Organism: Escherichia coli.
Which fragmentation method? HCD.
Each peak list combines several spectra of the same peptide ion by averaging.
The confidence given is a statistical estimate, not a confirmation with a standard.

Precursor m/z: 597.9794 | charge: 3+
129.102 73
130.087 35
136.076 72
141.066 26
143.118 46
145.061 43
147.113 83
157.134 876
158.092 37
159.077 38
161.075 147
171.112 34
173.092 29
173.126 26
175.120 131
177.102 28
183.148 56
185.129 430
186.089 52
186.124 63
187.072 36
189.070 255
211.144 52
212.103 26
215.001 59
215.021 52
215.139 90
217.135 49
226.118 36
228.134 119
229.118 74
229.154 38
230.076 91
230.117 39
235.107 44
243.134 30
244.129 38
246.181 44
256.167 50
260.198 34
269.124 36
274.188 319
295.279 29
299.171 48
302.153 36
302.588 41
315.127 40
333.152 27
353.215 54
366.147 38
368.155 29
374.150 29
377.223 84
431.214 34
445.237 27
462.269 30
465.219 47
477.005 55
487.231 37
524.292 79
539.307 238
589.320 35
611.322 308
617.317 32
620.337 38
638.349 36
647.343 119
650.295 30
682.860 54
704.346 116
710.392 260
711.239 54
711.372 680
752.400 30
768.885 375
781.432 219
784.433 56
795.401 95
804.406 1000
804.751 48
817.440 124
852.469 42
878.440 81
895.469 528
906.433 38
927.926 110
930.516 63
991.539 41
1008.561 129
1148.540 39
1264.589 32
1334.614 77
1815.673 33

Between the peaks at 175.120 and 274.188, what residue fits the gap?
Subtraction gives 99.068, which matches the residue mass of valine (V) (99.068).

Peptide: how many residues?
16 residues.

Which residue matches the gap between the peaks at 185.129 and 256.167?
The distance between the peaks is 71.038, which fits the residue mass of alanine (A), 71.037.

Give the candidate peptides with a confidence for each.
ALADGATDYLERLEVR
Confidence: confident

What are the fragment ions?
* 136.076 = Y immonium
* 157.134 = a2+
* 158.092 = y1-NH3+
* 159.077 = internal AD-CO
* 173.092 = internal AT
* 175.120 = y1+
* 185.129 = b2+
* 187.072 = internal AD
* 212.103 = internal GAT-H2O
* 215.139 = internal LE-CO
* 229.118 = internal EV
* 230.117 = internal GAT
* 243.134 = internal LE
* 256.167 = b3+
* 274.188 = y2+
* 315.127 = internal ADGA
* 539.307 = y8++
* 647.343 = y10++
* 682.860 = y11++
* 711.372 = y12++
* 768.885 = y13++
* 784.433 = y6-NH3+
* 795.401 = y14-H2O++
* 804.406 = y14++

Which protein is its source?
DNA mismatch repair protein MutS (mutS, P23909), residues 438 to 453.